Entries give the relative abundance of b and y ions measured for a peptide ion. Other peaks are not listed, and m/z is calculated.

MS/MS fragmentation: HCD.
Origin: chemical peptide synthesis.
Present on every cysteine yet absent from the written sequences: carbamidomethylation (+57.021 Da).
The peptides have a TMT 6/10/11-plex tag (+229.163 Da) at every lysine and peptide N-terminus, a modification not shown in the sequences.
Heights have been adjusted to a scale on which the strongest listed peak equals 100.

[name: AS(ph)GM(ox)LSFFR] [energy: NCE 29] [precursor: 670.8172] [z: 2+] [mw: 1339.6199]
mass	Intensity	label
175.119	100	y1
301.207	43	b1
322.187	19	y2
468.206	63	b2
469.256	21	y3
525.227	12	b3
556.288	43	y4
669.372	35	y5
672.263	24	b4
785.347	21	b5
872.379	8	b6
873.429	72	y7
1166.516	12	b8
END

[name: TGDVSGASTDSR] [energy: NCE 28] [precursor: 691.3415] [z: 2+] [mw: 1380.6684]
mass	Intensity	label
175.119	14	y1
262.151	100	y2
331.218	8	b1
503.266	33	b3
565.258	2	y5
602.335	7	b4
689.367	5	b5
693.316	2	y7
746.388	4	b6
780.348	8	y8
817.425	9	b7
879.417	24	y9
904.457	6	b8
994.444	2	y10
1005.505	3	b9
1051.465	9	y11
1120.532	74	b10
1207.564	5	b11
END

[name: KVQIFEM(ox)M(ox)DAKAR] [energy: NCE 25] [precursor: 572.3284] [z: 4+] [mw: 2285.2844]
mass	Intensity	label
175.119	17	y1
294.218	9	b1++
337.729	100	y4++
343.752	15	b2++
395.243	4	y5++
407.781	24	b3++
464.323	13	b4++
537.857	8	b5++
542.278	12	y7++
567.295	24	y12+++
602.379	38	b6++
675.896	9	b7++
680.334	13	y9++
681.052	9	b11+++
704.732	16	b12+++
736.876	7	y10++
800.905	7	y11++
806.928	33	b9++
850.439	8	y12++
END

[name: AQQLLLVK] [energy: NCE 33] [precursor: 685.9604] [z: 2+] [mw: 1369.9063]
mass	Intensity	label
301.207	50	b1
376.276	100	y1
429.266	48	b2
475.344	72	y2
557.324	74	b3
588.428	77	y3
670.409	84	b4
701.512	73	y4
783.493	96	b5
814.596	44	y5
896.577	94	b6
942.655	37	y6
995.645	68	b7
1070.714	33	y7
END

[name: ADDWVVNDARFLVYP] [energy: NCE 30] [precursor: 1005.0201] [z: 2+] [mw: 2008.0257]
mass	Intensity	label
279.134	12	y2
301.207	6	b1
416.234	25	b2
531.261	69	b3
686.346	12	b10++
717.341	12	b4
759.881	6	b11++
816.409	50	b5
865.493	75	y7
865.957	69	b13++
915.477	12	b6
947.488	100	b14++
1094.563	6	y9
1144.547	44	b8
1193.631	6	y10
1292.700	6	y11
1478.779	25	y12
END

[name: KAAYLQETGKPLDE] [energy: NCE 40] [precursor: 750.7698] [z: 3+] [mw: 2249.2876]
mass	Intensity	label
148.060	4	y1
263.087	8	y2
294.218	9	b1++
329.736	25	b2++
365.255	94	b3++
376.171	3	y3
446.786	100	b4++
473.224	20	y4
503.328	44	b5++
567.358	38	b6++
587.428	17	b1
631.879	23	b7++
658.465	14	b2
682.403	5	b8++
710.914	6	b9++
729.502	21	b3
830.482	4	y5
887.504	13	y6
889.543	4	b10++
892.566	19	b4
988.551	11	y7
1005.650	11	b5
1117.594	6	y8
1133.708	6	b6
1245.652	3	y9
1262.751	3	b7
1420.820	2	b9
END

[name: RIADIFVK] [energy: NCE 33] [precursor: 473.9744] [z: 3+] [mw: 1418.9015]
mass	Intensity	label
193.639	3	b1++
285.700	1	b3++
343.213	100	b4++
376.276	36	y1
386.271	2	b1
399.755	8	b5++
473.290	16	b6++
475.344	17	y2
522.824	6	b7++
622.413	18	y3
685.419	7	b4
735.497	24	y4
798.503	2	b5
END

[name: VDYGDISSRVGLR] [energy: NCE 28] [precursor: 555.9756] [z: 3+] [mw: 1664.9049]
mass	Intensity	label
175.119	12	y1
329.239	3	b1
344.217	1	y6++
345.224	3	y3
387.733	2	y7++
444.266	100	b2
530.299	1	y10++
607.329	3	b3
611.817	26	b9++
664.350	4	b4
669.344	4	y12++
689.862	3	b11++
746.404	11	b12++
779.377	55	b5
892.461	3	b6
END

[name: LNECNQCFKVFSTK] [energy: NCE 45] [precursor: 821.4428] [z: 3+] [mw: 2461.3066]
mass	Intensity	label
343.254	100	b1
376.276	87	y1
457.297	83	b2
477.323	49	y2
564.355	72	y3
584.379	5	y6++
586.340	79	b3
657.913	5	y7++
711.424	84	y4
737.928	4	y8++
746.370	42	b4
810.492	46	y5
826.918	14	b9++
860.413	52	b5
876.452	5	b10++
988.472	38	b6
1148.503	30	b7
1167.750	3	y6
1295.571	23	b8
END